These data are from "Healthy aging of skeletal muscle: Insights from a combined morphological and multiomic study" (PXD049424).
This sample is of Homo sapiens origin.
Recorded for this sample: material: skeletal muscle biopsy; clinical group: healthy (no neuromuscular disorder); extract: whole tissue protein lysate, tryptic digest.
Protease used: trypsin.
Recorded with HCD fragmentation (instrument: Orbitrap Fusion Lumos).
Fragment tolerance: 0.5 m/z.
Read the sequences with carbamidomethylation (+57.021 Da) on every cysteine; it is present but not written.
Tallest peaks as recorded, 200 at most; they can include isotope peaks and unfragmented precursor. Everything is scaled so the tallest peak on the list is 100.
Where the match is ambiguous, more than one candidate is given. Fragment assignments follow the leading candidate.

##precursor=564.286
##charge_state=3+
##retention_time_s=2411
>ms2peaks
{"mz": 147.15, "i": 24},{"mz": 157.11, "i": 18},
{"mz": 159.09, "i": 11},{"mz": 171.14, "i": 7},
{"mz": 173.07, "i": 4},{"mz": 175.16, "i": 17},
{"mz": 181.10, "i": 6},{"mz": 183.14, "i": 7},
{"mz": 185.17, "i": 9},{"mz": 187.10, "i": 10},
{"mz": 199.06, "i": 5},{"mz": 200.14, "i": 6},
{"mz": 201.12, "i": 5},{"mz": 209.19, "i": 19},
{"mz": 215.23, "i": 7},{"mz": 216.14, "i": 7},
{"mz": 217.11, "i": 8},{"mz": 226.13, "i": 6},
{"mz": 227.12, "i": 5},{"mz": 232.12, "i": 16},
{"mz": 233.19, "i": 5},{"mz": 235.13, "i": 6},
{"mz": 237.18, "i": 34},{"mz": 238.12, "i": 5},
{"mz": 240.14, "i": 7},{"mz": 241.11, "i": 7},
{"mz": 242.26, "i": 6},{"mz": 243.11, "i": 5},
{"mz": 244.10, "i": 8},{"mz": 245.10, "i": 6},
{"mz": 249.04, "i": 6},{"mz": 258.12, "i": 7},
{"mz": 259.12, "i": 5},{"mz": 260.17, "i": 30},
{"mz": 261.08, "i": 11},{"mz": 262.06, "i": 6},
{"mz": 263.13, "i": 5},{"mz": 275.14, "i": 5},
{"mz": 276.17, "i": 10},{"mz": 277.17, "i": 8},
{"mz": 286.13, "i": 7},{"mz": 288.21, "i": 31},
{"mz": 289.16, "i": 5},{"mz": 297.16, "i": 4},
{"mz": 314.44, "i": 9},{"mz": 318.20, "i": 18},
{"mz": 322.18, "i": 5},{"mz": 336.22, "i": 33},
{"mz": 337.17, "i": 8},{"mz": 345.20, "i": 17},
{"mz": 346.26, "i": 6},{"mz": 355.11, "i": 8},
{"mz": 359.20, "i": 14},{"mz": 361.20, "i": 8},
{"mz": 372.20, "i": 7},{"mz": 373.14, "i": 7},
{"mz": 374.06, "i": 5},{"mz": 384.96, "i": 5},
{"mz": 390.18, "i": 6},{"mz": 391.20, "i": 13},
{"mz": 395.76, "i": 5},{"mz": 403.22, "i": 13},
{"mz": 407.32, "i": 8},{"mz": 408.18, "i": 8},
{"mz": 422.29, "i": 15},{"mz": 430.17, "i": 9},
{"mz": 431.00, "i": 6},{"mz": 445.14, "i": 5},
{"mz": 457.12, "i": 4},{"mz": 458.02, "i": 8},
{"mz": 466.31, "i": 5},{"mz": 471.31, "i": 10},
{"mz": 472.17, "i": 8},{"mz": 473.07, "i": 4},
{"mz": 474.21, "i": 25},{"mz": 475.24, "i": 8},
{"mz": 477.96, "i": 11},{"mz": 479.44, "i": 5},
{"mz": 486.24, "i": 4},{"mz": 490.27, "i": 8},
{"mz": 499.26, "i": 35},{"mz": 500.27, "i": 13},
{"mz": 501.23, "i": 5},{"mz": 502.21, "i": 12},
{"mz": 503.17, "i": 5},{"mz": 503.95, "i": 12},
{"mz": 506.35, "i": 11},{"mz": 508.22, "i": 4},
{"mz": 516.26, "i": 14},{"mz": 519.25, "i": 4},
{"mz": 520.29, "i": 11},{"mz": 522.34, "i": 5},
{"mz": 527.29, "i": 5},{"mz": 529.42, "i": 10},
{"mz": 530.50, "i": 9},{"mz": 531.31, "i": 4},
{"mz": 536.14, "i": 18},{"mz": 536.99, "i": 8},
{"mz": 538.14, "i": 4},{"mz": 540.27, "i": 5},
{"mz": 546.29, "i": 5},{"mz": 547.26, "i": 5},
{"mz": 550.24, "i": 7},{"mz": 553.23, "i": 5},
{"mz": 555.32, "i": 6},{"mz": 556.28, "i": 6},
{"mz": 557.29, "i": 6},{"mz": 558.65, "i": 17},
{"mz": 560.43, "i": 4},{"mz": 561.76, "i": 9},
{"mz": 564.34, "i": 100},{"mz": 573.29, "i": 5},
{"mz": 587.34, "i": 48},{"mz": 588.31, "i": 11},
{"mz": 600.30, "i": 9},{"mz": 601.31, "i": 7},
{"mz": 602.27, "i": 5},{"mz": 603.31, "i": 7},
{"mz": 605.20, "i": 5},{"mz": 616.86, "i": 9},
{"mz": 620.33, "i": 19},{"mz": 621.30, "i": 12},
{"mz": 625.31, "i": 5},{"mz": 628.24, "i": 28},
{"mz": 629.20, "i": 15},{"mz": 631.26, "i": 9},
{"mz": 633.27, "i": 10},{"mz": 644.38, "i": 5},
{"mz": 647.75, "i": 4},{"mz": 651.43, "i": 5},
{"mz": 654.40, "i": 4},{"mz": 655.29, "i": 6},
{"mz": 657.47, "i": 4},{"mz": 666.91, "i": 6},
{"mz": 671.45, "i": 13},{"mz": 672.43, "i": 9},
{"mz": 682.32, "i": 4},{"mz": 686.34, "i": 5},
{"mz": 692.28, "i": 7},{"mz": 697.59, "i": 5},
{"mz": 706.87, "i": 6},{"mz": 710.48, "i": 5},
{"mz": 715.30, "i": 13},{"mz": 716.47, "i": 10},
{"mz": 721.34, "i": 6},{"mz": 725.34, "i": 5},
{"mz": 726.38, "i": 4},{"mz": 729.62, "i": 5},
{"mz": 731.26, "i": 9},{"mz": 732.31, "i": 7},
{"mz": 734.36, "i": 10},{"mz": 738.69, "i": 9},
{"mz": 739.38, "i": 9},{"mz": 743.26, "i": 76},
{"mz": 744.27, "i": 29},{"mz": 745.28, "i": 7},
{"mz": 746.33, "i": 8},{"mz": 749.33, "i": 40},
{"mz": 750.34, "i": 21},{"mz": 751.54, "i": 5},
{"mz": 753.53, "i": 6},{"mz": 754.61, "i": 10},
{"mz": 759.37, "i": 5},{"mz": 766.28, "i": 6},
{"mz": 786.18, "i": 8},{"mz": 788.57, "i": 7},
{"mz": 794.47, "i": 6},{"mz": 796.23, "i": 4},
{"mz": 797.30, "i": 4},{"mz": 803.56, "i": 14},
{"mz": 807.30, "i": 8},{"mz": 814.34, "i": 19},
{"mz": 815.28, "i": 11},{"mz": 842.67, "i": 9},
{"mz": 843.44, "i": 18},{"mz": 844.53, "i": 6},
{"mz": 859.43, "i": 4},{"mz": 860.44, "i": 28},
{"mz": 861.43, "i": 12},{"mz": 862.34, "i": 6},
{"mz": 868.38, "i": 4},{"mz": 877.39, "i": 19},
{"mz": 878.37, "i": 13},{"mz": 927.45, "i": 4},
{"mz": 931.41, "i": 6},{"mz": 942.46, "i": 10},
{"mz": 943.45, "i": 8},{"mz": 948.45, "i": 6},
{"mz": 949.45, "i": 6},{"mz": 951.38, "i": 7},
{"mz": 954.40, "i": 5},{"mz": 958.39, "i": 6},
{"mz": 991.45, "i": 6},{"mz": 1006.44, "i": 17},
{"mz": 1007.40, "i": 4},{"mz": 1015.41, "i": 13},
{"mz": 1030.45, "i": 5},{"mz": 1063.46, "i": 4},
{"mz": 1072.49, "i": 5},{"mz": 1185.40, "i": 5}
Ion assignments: 147.15 (y1 +K) | 260.17 (y2 +L) | 359.20 (y3 +V) | 506.35 (y4 +F) | 620.33 (y5 +N) | 749.33 (y6 +E) | 877.39 (y7 +Q) | 948.45 (y8 +A) | 1063.46 (y9 +D) | 237.18 (b2 +HV) | 336.22 (b3 +V) | 499.26 (b4 +Y) | 628.24 (b5 +E) | 743.26 (b6 +D) | 372.20 (b6^2) | 814.34 (b7 +A) | 942.46 (b8 +Q) | 1185.40 (b10 +EN) | 666.91 (b11^2 +F) | 603.31 (y5-17) | 318.20 (b3-18) | 500.27 (b4 M+1) | 629.20 (b5 M+1) | 744.27 (b6 M+1) | 750.34 (y6 M+1) | 815.28 (b7 M+1) | 878.37 (y7 M+1)
Ranking:
- HVVYEDAQENFVLK (confidence 99%)
Modifications: none; Monoisotopic mass: 1689.8362 Da; Cleavages seen: 12 of 13; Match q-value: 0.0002; Protein match: Obscurin (OBSCN, Q5VST9); Protein positions: 284-297; Organism: Homo sapiens; Neutral mass: 1689.836 Da